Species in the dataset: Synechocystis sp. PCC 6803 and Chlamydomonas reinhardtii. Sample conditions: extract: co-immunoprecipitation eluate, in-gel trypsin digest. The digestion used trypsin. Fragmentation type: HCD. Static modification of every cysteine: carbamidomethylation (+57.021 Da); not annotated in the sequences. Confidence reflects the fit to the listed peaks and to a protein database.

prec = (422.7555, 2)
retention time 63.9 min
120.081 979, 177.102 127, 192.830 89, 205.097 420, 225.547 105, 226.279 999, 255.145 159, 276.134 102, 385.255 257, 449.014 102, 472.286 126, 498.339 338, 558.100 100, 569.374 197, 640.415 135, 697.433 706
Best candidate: FGAALLPR (0.99)
Theoretical neutral mass: 843.4967 Da | Precursor error: -0.3 ppm | From protein: POPLD domain-containing protein (CHLRE_04g214690v5, A0A2K3DTS7) | Residues: 38-45 | Neutral mass: 843.496 Da
Labelled peaks:
* 120.08 = imm(F)
* 177.10 = a2
* 205.10 = b2
* 255.15 = y2-NH3
* 276.13 = b3
* 385.26 = y3
* 498.34 = y4
* 569.37 = y5
* 640.42 = y6
* 697.43 = y7